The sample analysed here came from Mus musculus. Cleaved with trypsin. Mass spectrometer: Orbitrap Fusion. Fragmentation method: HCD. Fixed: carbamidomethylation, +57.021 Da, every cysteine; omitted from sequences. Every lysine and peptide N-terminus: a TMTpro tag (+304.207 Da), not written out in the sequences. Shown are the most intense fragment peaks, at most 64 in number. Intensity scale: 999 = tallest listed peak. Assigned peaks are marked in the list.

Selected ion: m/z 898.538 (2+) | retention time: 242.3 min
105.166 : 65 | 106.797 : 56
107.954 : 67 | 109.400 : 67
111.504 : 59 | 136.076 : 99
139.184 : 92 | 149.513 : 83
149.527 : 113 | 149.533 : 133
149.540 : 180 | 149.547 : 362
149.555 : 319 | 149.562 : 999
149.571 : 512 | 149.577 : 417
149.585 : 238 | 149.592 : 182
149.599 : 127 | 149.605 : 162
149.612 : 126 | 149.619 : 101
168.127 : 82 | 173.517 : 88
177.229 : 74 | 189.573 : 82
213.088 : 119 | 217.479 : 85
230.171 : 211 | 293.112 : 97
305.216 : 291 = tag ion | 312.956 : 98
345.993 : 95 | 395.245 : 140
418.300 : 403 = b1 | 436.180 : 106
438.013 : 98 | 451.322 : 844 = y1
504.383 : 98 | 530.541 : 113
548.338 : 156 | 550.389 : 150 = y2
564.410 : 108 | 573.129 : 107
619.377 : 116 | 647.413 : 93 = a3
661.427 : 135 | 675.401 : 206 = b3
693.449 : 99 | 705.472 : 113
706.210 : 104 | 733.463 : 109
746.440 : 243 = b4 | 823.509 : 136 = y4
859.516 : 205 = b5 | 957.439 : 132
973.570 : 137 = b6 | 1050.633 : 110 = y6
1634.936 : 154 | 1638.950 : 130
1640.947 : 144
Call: IQEALNCLVK
Probability correct: 0.99
PTMs: only the fixed ones
Calculated mass: 1795.0523 Da
Bond coverage: 7 of 9
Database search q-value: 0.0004
Precursor neutral mass: 1795.061 Da